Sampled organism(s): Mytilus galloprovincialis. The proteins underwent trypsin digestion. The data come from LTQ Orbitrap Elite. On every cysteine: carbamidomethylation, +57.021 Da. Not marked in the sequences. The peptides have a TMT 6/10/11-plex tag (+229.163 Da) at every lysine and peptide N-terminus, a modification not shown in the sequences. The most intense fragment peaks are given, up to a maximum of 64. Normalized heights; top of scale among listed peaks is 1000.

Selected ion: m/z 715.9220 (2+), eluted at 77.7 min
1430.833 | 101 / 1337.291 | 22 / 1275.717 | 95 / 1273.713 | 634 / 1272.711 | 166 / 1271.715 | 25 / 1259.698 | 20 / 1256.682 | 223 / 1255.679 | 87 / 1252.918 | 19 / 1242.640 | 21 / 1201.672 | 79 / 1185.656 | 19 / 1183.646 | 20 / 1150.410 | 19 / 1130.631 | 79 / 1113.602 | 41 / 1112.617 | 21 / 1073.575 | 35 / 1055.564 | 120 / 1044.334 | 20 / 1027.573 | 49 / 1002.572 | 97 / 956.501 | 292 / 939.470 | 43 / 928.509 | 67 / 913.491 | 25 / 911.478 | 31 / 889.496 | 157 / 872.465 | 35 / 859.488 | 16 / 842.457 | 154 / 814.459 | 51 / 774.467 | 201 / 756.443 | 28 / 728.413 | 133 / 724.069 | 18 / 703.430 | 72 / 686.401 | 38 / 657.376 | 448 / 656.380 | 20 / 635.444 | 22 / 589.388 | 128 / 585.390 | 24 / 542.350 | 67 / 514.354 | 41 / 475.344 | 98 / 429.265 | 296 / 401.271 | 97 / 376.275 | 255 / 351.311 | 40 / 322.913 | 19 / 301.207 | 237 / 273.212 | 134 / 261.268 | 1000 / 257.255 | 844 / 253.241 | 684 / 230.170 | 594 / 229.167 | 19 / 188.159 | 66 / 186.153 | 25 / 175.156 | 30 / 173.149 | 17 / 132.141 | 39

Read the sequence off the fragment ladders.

The neutral mass is 1429.829 Da for the 2+ precursor at m/z 715.9220.

y series, C-terminal residue first, counted from water plus a proton (19.018):
y1 376.275: +357.257 = K(+229.16)
y2 475.344: +99.069 = V
y3 589.388: +114.044 = N
y4 703.430: +114.042 = N
y5 774.467: +71.037 = A
y6 889.496: +115.029 = D
y7 1002.572: +113.076 = L/I
y8 1130.631: +128.059 = Q
Going from the last y ion to the whole peptide (MH+): 300.21 = A with the terminal +229.16

b series (read from the N-terminus; start 1.007, a proton):
b1 301.207: +300.200 = A with the terminal +229.16
b2 429.265: +128.058 = Q
b3 542.350: +113.085 = L/I
b4 657.376: +115.026 = D
b5 728.413: +71.037 = A
b6 842.457: +114.044 = N
b7 956.501: +114.044 = N
b8 1055.564: +99.063 = V
Spacing between the final b ion and MH+ minus water: 357.26 = K(+229.16)

Match = AQLDANNVK, mass (calc.) = 1429.829 Da. Note that the steps do not separate L from I.

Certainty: 99%
Fragment annotation: 376.275 y1 +K, 475.344 y2 +V, 589.388 y3 +N, 703.430 y4 +N, 774.467 y5 +A, 889.496 y6 +D, 1002.572 y7 +L, 1130.631 y8 +Q, 301.207 b1 +A, 429.265 b2 +Q, 542.350 b3 +L, 657.376 b4 +D, 728.413 b5 +A, 842.457 b6 +N, 956.501 b7 +N, 1055.564 b8 +V, 686.401 y4-NH3, 872.465 y6-NH3, 1112.617 y8-H2O, 1113.602 y8-NH3, 939.470 b7-NH3, 273.212 a1, 401.271 a2, 514.354 a3, 814.459 a6, 928.509 a7, 1027.573 a8, 1430.833 prec, 230.170 intact tag